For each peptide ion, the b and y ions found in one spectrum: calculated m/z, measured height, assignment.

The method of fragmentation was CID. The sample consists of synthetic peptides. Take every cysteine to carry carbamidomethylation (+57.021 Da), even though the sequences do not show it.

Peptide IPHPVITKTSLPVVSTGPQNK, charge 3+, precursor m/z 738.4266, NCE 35
223.132=1 = b(4)²⁺
261.156=3 = y(2)
272.148=2 = y(5)²⁺
322.672=1 = y(6)²⁺
329.208=1 = b(6)²⁺
348.203=11 = b(3)
366.188=2 = y(7)²⁺
389.214=2 = y(3)
415.722=4 = y(8)²⁺
445.256=2 = b(4)
465.256=1 = y(9)²⁺
486.267=13 = y(4)
494.303=5 = b(9)²⁺
513.783=39 = y(10)²⁺
543.289=23 = y(5)
544.324=13 = b(5)
594.361=66 = b(11)²⁺
644.336=25 = y(6)
657.408=20 = b(6)
692.422=22 = b(13)²⁺
728.412=24 = y(14)²⁺
731.368=29 = y(7)
758.456=9 = b(7)
785.472=13 = b(15)²⁺
830.437=38 = y(8)
835.478=12 = y(16)²⁺
835.996=12 = b(16)²⁺
864.506=16 = b(17)²⁺
885.012=20 = y(17)²⁺
886.551=8 = b(8)
929.505=19 = y(9)
933.538=67 = y(18)²⁺
987.599=5 = b(9)
1002.068=26 = y(19)²⁺
1026.558=100 = y(10)
1050.594=7 = y(20)²⁺
1074.631=5 = b(10)
1139.642=6 = y(11)
1187.715=15 = b(11)
1226.674=1 = y(12)
1327.722=3 = y(13)
1455.817=1 = y(14)

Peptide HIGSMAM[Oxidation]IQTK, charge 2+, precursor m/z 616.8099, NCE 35
248.160=2 = y(2)
251.150=27 = b(2)
263.626=1 = b(5)²⁺
299.144=1 = b(6)²⁺
308.172=1 = b(3)
318.673=1 = y(5)²⁺
354.191=1 = y(6)²⁺
372.662=3 = b(7)²⁺
376.219=2 = y(3)
395.204=2 = b(4)
429.204=1 = b(8)²⁺
463.228=1 = y(8)²⁺
489.303=4 = y(4)
493.233=1 = b(9)²⁺
526.244=3 = b(5)
543.757=3 = b(10)²⁺
548.280=5 = y(10)²⁺
597.281=3 = b(6)
636.339=2 = y(5)
707.376=6 = y(6)
744.317=3 = b(7)
838.416=5 = y(7)
857.401=6 = b(8)
925.448=7 = y(8)
982.470=100 = y(9)
985.459=6 = b(9)
1086.507=3 = b(10)
1095.554=12 = y(10)

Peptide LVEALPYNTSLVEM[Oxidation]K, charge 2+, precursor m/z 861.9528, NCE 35
294.148=1 = y(2)
342.202=1 = b(3)
413.239=9 = b(4)
423.191=3 = y(3)
522.259=3 = y(4)
526.324=19 = b(5)
599.295=5 = y(10)²⁺
623.376=1 = b(6)
635.343=1 = y(5)
655.837=2 = y(11)²⁺
691.355=1 = y(12)²⁺
722.375=3 = y(6)
755.877=4 = y(13)²⁺
786.440=1 = b(7)
805.411=1 = y(14)²⁺
823.423=2 = y(7)
900.483=1 = b(8)
937.466=2 = y(8)
1001.530=1 = b(9)
1088.562=1 = b(10)
1100.529=2 = y(9)
1197.582=100 = y(10)
1201.646=2 = b(11)
1300.715=4 = b(12)
1310.666=6 = y(11)
1381.703=3 = y(12)
1429.757=1 = b(13)
1510.746=1 = y(13)
1576.793=1 = b(14)

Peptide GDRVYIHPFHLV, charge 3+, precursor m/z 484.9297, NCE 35
165.082=1 = b(3)²⁺
173.056=1 = b(2)
231.170=6 = y(2)
258.152=1 = y(4)²⁺
296.148=1 = b(5)²⁺
306.679=8 = y(5)²⁺
329.157=1 = b(3)
368.229=3 = y(3)
375.208=5 = y(6)²⁺
421.219=47 = b(7)²⁺
431.750=1 = y(7)²⁺
469.746=12 = b(8)²⁺
513.282=2 = y(8)²⁺
515.298=1 = y(4)
543.280=6 = b(9)²⁺
562.816=1 = y(9)²⁺
591.289=3 = b(5)
611.809=76 = b(10)²⁺
612.350=100 = y(5)
668.352=14 = b(11)²⁺
698.380=1 = y(11)²⁺
704.373=13 = b(6)
749.409=1 = y(6)
841.432=8 = b(7)
862.493=1 = y(7)
938.484=1 = b(8)
1025.557=1 = y(8)
1085.553=1 = b(9)
1222.612=1 = b(10)

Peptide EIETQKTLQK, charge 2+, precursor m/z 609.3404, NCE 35
243.134=20 = b(2)
275.171=12 = y(2)
365.193=2 = b(6)²⁺
372.177=13 = b(3)
373.232=2 = y(6)²⁺
388.255=26 = y(3)
423.756=43 = y(7)²⁺
472.258=7 = b(8)²⁺
473.224=5 = b(4)
488.277=100 = y(8)²⁺
489.303=97 = y(4)
536.288=7 = b(9)²⁺
544.819=96 = y(9)²⁺
617.398=48 = y(5)
729.378=6 = b(6)
745.457=39 = y(6)
830.425=18 = b(7)
846.504=95 = y(7)
943.509=23 = b(8)
975.547=91 = y(8)
1071.568=47 = b(9)
1088.631=1 = y(9)

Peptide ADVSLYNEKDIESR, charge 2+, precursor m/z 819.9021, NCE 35
262.151=15 = y(2)
286.140=1 = b(3)
373.172=3 = b(4)
391.194=6 = y(3)
438.725=1 = y(7)²⁺
486.256=4 = b(5)
495.746=2 = y(8)²⁺
504.278=28 = y(4)
577.278=12 = y(9)²⁺
619.305=21 = y(5)
633.820=14 = y(10)²⁺
649.319=3 = b(6)
677.336=30 = y(11)²⁺
689.330=1 = b(12)²⁺
726.870=100 = y(12)²⁺
747.400=22 = y(6)
763.362=3 = b(7)
784.384=4 = y(13)²⁺
876.442=16 = y(7)
892.405=8 = b(8)
990.485=45 = y(8)
1020.500=2 = b(9)
1135.527=22 = b(10)
1153.548=54 = y(9)
1248.611=6 = b(11)
1266.632=9 = y(10)
1353.664=7 = y(11)
1377.653=15 = b(12)
1452.733=1 = y(12)
1464.685=1 = b(13)

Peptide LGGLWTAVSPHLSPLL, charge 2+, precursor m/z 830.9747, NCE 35
245.186=1 = y(2)
341.218=4 = b(4)
342.239=11 = y(3)
429.271=3 = y(4)
527.298=12 = b(5)
542.355=1 = y(5)
560.301=1 = b(11)²⁺
628.345=8 = b(6)
660.359=2 = b(13)²⁺
660.869=3 = y(12)²⁺
679.414=11 = y(6)
699.382=14 = b(7)
745.922=2 = y(14)²⁺
765.427=33 = b(15)²⁺
774.433=6 = y(15)²⁺
776.466=41 = y(7)
798.451=47 = b(8)
863.499=100 = y(8)
885.483=8 = b(9)
962.567=35 = y(9)
982.536=1 = b(10)
1033.604=25 = y(10)
1119.595=2 = b(11)
1134.652=28 = y(11)
1232.679=4 = b(12)
1319.711=21 = b(13)
1320.731=28 = y(12)
1416.763=1 = b(14)
1433.815=1 = y(13)
1490.837=1 = y(14)
1529.848=1 = b(15)

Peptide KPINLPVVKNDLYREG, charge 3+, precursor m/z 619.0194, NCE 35
181.095=1 = y(3)²⁺
205.082=1 = y(2)
226.155=1 = b(2)
227.145=1 = b(4)²⁺
319.169=1 = y(5)²⁺
332.213=2 = b(6)²⁺
339.239=1 = b(3)
361.183=3 = y(3)
381.747=1 = b(7)²⁺
431.281=6 = b(8)²⁺
433.704=1 = y(7)²⁺
453.282=1 = b(4)
497.751=24 = y(8)²⁺
524.246=13 = y(4)
547.285=7 = y(9)²⁺
552.350=7 = b(10)²⁺
566.366=9 = b(5)
596.820=1 = y(10)²⁺
609.864=16 = b(11)²⁺
637.330=23 = y(5)
645.346=15 = y(11)²⁺
663.419=1 = b(6)
666.406=3 = b(12)²⁺
701.888=6 = y(12)²⁺
747.938=1 = b(13)²⁺
752.357=17 = y(6)
758.910=18 = y(13)²⁺
762.487=18 = b(7)
815.452=19 = y(14)²⁺
825.988=1 = b(14)²⁺
861.556=30 = b(8)
863.978=100 = y(15)²⁺
866.400=50 = y(7)
890.509=1 = b(15)²⁺
989.651=4 = b(9)
994.495=8 = y(8)
1093.564=2 = y(9)
1103.693=1 = b(10)
1192.632=1 = y(10)
1289.685=4 = y(11)
1402.769=1 = y(12)
1516.812=1 = y(13)

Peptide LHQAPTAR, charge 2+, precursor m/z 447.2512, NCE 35
175.119=8 = y(1)
222.632=1 = y(4)²⁺
246.156=2 = y(2)
251.150=100 = b(2)
258.150=2 = y(5)²⁺
274.153=1 = b(5)²⁺
347.204=5 = y(3)
360.195=2 = b(7)²⁺
379.209=40 = b(3)
390.709=41 = y(7)²⁺
444.257=1 = y(4)
450.246=1 = b(4)
515.294=42 = y(5)
547.299=8 = b(5)
643.352=97 = y(6)
648.346=1 = b(6)
719.383=1 = b(7)
780.411=1 = y(7)

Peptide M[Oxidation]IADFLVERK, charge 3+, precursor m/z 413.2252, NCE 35
147.113=1 = y(1)
152.111=3 = y(2)²⁺
216.632=3 = y(3)²⁺
261.127=8 = b(2)
266.166=11 = y(4)²⁺
303.214=5 = y(2)
322.708=8 = y(5)²⁺
332.164=2 = b(3)
396.242=32 = y(6)²⁺
432.257=10 = y(3)
447.191=5 = b(4)
453.756=13 = y(7)²⁺
489.274=100 = y(8)²⁺
531.325=15 = y(4)
545.816=26 = y(9)²⁺
546.281=26 = b(9)²⁺
594.259=5 = b(5)
644.409=2 = y(5)
707.343=3 = b(6)
791.477=1 = y(6)
806.412=1 = b(7)
906.504=1 = y(7)
935.454=1 = b(8)
977.541=1 = y(8)